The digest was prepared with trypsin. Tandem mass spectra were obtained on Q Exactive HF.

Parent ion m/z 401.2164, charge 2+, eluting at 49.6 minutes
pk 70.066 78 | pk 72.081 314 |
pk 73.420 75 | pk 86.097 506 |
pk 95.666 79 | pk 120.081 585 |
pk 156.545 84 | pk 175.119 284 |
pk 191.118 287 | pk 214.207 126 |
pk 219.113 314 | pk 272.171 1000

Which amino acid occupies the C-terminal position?
R (arginine).

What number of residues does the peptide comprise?
The peptide is 7 residues long.

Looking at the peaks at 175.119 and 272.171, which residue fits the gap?
Measured gap 97.052 versus residue mass 97.053: a match to proline (P).

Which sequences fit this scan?
FAVPDPR
Match probability: 0.90
Could also be: n/a

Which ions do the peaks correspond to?
y2: 272.171
immonium F: 120.081
immonium V: 72.081
b2: 219.113
a2: 191.118
y1: 175.119
immonium P: 70.066

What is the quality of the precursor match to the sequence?
The mass error is +0.2 ppm, as the calculated m/z is 401.2163.

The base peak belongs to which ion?
The ion y2 accounts for m/z 272.171: the last 2 residues (PR), charge 1+.